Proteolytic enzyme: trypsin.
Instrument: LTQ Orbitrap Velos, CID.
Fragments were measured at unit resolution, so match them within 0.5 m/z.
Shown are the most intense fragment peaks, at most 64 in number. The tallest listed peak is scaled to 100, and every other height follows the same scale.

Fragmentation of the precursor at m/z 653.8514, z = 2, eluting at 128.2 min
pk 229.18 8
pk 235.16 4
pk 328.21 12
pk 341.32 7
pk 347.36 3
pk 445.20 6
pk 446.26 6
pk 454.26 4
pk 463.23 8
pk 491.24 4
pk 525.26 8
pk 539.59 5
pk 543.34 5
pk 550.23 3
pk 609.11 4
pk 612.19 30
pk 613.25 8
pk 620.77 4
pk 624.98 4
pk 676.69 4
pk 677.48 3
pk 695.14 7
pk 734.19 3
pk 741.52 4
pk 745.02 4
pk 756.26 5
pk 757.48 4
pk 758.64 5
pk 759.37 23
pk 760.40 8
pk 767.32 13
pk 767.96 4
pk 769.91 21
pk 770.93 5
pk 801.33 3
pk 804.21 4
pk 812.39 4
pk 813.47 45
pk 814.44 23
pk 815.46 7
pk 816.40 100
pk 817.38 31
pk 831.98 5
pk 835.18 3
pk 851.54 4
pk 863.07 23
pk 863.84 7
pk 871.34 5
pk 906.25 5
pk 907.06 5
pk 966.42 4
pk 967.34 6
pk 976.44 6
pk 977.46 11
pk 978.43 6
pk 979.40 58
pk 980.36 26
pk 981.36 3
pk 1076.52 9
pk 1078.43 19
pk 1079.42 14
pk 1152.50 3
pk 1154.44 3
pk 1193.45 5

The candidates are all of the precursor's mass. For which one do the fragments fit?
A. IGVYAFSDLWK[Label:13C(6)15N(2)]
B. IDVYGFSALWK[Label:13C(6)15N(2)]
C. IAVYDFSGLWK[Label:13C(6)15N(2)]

Option: B; peptide: IDVYGFSALWK[Label:13C(6)15N(2)]. Count of matched b and y ions: 6 for A, 16 for B and 6 for C.

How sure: secure
Assignments: 229.18 b2, 328.21 b3, 341.32 y2, 454.26 y3, 463.23 a4, 491.24 b4, 525.26 y4, 612.19 y5, 613.25 y5 isotope, 695.14 b6, 759.37 y6, 760.40 y6 isotope, 816.40 y7, 817.38 y7 isotope, 966.42 b9, 979.40 y8, 980.36 y8 isotope, 1078.43 y9, 1079.42 y9 isotope, 1152.50 b10, 1193.45 y10